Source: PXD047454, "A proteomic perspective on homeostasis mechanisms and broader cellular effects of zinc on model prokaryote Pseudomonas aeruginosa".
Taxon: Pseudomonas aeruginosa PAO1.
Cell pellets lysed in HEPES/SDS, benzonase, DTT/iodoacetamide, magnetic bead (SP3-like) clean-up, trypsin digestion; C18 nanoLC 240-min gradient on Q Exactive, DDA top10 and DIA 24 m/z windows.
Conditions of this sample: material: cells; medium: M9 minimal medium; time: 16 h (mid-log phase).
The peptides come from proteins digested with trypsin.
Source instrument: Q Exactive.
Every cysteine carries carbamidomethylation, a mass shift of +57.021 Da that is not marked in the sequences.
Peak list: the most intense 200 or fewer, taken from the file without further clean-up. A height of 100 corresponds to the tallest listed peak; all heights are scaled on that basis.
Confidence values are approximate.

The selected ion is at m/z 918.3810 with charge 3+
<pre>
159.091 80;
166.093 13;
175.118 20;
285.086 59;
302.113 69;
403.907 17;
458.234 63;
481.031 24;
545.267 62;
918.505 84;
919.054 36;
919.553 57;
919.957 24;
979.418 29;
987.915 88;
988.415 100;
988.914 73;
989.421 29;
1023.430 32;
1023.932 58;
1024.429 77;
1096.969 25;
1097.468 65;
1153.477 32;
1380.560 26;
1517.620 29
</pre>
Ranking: {"WDMQFAPSICHGCSSGCNISPGER": 0.90}
Molecular formula: C113H169N35O38S4 | Mass error: -1.4 ppm | Intensity explained: 71% | Source protein: NADH-quinone oxidoreductase subunit G (nuoG, Q9I0J6) | Order not fixed by the main ion series: W1-D2, M3-Q4, P7-C10, G12-I19, P21-E23
Explained peaks:
159.09  imm. W
175.12  y1
302.11  b2
458.23  y4
545.27  y5
987.92  y18²⁺
988.42  y18²⁺+i
988.91  y18²⁺+2i
989.42  y18²⁺+3i
1023.43  y19²⁺
1023.93  y19²⁺+i
1024.43  y19²⁺+2i
1096.97  y20²⁺
1097.47  y20²⁺+i
1380.56  y13
1517.62  y14